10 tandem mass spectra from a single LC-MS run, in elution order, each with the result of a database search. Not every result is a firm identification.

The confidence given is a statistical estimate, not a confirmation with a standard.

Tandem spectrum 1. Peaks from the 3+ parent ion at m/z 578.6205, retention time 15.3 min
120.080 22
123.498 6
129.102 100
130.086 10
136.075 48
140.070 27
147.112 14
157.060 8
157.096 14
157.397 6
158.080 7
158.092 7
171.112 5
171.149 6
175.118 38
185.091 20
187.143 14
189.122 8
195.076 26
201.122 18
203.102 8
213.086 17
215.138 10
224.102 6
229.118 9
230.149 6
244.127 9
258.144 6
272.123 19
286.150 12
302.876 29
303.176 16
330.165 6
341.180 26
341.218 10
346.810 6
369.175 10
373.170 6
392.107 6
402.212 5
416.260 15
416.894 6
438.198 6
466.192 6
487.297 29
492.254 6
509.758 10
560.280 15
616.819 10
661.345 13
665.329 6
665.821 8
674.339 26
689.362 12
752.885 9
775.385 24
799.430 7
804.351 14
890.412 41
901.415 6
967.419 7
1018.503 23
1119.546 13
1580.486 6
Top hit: no confident match
Observed mass: 1732.840 Da

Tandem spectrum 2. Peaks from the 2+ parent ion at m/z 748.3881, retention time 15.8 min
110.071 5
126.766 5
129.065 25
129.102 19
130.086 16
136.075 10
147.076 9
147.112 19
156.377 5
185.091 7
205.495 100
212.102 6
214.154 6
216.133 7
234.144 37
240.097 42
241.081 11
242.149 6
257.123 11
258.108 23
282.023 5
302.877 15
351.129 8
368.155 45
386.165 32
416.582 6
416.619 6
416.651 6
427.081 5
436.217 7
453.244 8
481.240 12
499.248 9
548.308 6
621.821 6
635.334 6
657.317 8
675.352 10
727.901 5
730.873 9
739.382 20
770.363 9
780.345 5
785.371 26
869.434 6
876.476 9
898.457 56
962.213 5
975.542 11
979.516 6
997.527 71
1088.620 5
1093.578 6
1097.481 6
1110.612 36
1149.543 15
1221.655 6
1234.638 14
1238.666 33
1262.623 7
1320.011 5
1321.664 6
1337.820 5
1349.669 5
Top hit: unassigned
Observed mass: 1494.762 Da

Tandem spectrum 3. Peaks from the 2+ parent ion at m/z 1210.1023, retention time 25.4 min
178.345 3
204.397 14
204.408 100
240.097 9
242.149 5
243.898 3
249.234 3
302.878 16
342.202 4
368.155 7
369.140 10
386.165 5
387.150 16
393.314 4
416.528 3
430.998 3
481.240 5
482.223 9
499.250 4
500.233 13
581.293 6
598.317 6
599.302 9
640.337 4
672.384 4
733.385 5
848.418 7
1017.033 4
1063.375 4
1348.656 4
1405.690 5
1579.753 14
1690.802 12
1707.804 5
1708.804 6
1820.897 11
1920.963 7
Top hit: EQQIVIQSSGGLSKDDIENMVK isolated at M+1, low / EQQ(deam)IVIQSSGGLSKDDIENMVK, very low
Observed mass: 2418.190 Da (M+1 peak)
Ions assigned, taking the likeliest candidate: 240.10 b2-H2O, 368.16 b3-H2O, 369.14 b3-NH3, 386.17 b3, 481.24 b4-H2O, 482.22 b4-NH3, 499.25 b4, 581.29 b5-NH3, 598.32 b5, 733.39 y6, 848.42 y7, 1017.03 y19 2+, 1348.66 y12, 1405.69 y13, 1579.75 y15, 1690.80 y16-NH3, 1707.80 y16, 1708.80 y16 13C, 1820.90 y17

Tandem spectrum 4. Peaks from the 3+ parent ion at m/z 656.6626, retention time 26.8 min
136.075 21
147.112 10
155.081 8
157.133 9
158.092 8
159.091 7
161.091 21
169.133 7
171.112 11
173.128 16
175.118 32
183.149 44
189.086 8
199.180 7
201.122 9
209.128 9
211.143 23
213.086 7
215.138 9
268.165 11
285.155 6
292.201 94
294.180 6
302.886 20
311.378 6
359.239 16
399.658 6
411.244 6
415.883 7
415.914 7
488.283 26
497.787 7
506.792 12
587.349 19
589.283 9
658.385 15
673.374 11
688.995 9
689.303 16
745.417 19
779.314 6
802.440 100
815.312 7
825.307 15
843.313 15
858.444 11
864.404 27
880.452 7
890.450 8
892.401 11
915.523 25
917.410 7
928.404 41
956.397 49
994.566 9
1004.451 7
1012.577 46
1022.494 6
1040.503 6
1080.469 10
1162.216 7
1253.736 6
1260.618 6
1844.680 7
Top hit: TSSAEM(ox)PTIPLGSAVEAIR, carrying a sodium ion in place of a proton (+21.982 Da) at an undetermined site, moderate / TSSAEMP(ox)TIPLGSAVEAIR and a sodium ion in place of a proton (+21.982 Da), position not fixed by the fragments, very low
The peaks do not settle the modification site.
Organism: Mus musculus
Observed mass: 1966.966 Da
Ions assigned, taking the likeliest candidate: 158.09 y1-NH3, 161.09 a2, 171.11 internal LG, 175.12 y1, 183.15 internal IP-CO, 189.09 b2, 211.14 internal IP, 215.14 internal TI, 268.17 internal PLG, 294.18 y5 2+, 359.24 y3, 488.28 y4, 497.79 y10-H2O 2+, 506.79 y10 2+, 587.35 y5, 658.39 y6, 745.42 y7, 779.31 b8-CH4SO, 802.44 y8, 825.31 b8-H2O, 843.31 b8, 858.44 y17-CH4SO 2+, 890.45 y17 2+, 892.40 b9-CH4SO, 915.52 y9, 928.40 a9, 956.40 b9, 994.57 y10-H2O, 1012.58 y10

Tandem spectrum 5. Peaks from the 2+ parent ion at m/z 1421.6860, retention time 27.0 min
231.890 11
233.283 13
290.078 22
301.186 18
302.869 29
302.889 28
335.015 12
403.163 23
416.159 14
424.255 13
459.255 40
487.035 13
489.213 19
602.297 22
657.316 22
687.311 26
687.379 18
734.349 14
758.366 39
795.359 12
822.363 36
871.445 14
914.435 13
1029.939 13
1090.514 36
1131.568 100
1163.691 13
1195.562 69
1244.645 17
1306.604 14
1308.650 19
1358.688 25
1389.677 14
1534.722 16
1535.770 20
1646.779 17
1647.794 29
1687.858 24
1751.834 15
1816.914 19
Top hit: AKC(cam)ELSSSVQTDINLPYLTM(ox)DASGPK isolated at M+1, high
PTMs: carbamidomethylation on C3 and oxidation on M20
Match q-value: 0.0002
Organism: Mus musculus
Observed mass: 2841.357 Da (M+1 peak)
Ions assigned: 301.19 y3, 403.16 internal C(cam)EL, 459.26 y5, 489.21 b4, 602.30 b5, 657.32 y7-CH4SO, 758.37 b14-H2O 2+, 822.36 y8, 871.45 y9-CH4SO, 1090.51 b10, 1131.57 y11-CH4SO, 1195.56 y11, 1244.65 y12-CH4SO, 1306.60 b12, 1308.65 y12, 1358.69 y13-CH4SO, 1535.77 y14, 1646.78 b15, 1647.79 b15 13C, 1687.86 y16-CH4SO, 1751.83 y16

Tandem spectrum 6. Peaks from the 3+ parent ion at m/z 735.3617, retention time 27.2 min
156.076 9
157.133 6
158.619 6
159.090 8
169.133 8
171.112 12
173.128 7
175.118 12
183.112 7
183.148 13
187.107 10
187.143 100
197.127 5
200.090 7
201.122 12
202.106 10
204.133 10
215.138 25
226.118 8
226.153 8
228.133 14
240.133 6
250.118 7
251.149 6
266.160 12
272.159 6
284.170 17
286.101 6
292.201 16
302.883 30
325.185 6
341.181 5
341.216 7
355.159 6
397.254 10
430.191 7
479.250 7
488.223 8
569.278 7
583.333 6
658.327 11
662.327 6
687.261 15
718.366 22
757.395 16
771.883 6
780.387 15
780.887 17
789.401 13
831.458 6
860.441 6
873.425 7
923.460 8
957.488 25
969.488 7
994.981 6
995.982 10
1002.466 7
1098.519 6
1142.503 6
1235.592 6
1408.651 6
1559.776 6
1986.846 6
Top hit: TLGSVGEPINHEAWEWLHK isolated at M+1, high
PTMs: none
Organism: Mus musculus
Observed mass: 2203.063 Da (M+1 peak)
Ions assigned: 159.09 immonium W, 187.14 a2, 197.13 b2-H2O, 215.14 b2, 266.16 y2-H2O, 272.16 b3, 284.17 y2, 325.19 internal PIN, 341.18 b4-H2O, 397.25 y3, 583.33 y4, 662.33 internal PINHEA, 771.88 y12-NH3 2+, 780.39 y12 2+, 780.89 y12 2+ 13C, 873.43 y14 2+, 969.49 y7, 994.98 y17 2+, 1235.59 y9, 1559.78 y12

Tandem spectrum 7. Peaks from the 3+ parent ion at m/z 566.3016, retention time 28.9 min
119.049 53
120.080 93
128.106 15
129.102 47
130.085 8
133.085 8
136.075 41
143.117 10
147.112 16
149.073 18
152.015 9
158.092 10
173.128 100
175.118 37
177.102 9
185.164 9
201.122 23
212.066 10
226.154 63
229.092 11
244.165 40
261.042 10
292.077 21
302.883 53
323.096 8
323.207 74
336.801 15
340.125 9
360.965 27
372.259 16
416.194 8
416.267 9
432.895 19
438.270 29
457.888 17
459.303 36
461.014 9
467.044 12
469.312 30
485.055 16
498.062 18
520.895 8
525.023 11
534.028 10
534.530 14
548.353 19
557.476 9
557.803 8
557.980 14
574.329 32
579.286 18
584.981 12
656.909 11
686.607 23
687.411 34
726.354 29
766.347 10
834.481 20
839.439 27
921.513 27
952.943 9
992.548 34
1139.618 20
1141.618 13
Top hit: SLNDKFASFIDK(cam)VR, moderate
Observed mass: 1695.883 Da
Ions assigned: 120.08 immonium F, 158.09 y1-NH3, 173.13 a2, 175.12 y1, 201.12 b2, 459.30 y3, 574.33 y4, 687.41 y5, 834.48 y6, 921.51 y7, 992.55 y8, 1139.62 y9

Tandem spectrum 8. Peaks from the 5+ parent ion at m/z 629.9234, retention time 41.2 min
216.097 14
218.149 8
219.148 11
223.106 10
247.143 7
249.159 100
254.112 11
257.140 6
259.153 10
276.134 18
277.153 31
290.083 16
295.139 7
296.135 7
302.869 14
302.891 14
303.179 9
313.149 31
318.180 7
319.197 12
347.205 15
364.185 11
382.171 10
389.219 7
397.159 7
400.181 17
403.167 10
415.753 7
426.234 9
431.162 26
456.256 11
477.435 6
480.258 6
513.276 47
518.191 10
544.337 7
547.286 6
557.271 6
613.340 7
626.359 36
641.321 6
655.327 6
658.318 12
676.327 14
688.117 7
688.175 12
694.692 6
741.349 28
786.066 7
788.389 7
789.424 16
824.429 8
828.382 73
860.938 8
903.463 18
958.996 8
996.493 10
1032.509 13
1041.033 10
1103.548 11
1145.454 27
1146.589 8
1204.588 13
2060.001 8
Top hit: LYSPSQIGAFVLM(ox)KMKETAENYLGHTAK isolated at M+2, moderate / LYSPSQIGAFVLMKM(ox)KETAENYLGHTAK isolated at M+2, very low
The peaks do not settle the modification site.
Organism: Mus musculus
Observed mass: 3144.581 Da (M+2 peak)
Ions assigned, taking the likeliest candidate: 216.10 internal SQ, 218.15 y2, 219.15 internal FV-CO, 247.14 internal FV, 249.16 a2, 257.14 y5 2+, 276.13 internal M(ox)K, 277.15 b2, 295.14 internal PSQ-H2O, 296.14 internal GHT, 313.15 internal PSQ, 318.18 internal AFV, 319.20 y3, 364.19 b3, 389.22 internal LM(ox)K, 400.18 internal SPSQ, 426.23 internal PSQI, 456.26 y4, 513.28 y5, 626.36 y6, 658.32 b6-H2O, 676.33 b6, 860.94 y15 2+, 903.46 y8, 1032.51 y9, 1103.55 y10, 1146.59 b11-NH3, 1204.59 y11

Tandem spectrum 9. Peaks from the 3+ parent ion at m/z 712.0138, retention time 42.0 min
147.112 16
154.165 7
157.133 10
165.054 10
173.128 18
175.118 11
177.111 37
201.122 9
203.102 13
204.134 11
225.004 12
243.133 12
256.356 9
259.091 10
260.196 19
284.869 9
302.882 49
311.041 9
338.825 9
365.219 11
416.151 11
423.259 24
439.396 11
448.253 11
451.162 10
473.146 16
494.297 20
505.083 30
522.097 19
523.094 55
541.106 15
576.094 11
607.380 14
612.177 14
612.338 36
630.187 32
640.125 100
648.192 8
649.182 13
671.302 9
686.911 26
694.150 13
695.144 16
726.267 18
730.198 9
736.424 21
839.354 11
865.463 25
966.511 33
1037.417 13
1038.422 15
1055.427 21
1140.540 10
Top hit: ADLEM(ox)QIESLTEELAYLK and a sodium ion in place of a proton (+21.982 Da), position not fixed by the fragments, high
Organism: Homo sapiens
Observed mass: 2133.020 Da
Ions assigned: 147.11 y1, 260.20 y2, 423.26 y3, 494.30 y4, 607.38 y5, 726.27 b6, 736.42 y6, 839.35 b7, 865.46 y7, 966.51 y8, 1037.42 b9-H2O, 1038.42 b9-H2O 13C, 1055.43 b9

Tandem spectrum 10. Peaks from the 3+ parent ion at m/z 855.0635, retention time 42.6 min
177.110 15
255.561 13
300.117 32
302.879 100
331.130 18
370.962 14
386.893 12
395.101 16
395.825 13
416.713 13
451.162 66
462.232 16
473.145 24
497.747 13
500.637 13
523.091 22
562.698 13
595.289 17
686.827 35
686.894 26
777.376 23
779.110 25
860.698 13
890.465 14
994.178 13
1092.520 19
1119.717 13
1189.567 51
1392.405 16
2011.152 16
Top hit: SVSLTC(cam)MINGFYPSDISVEWEK isolated at M+1, very low / VRGLPWSC(cam)SAEEVMRFFSDC(cam)K isolated at M+2, very low
Different peptides fit this precursor.
Observed mass: 2562.169 Da (M+1 peak)
Ions assigned, taking the likeliest candidate: 300.12 internal PSD, 462.23 y3, 595.29 y10 2+, 777.38 y6, 890.47 y7, 1092.52 y9, 1189.57 y10

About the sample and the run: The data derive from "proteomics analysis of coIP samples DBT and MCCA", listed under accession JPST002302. Biological source: Mus musculus. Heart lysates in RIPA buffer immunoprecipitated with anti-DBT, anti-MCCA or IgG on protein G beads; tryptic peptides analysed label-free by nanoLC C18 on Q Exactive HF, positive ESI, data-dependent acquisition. Recorded for this sample: treatment: anti-DBT antibody pull-down. The protein sample was treated with trypsin for digestion. The technique used to fragment the peptides was HCD.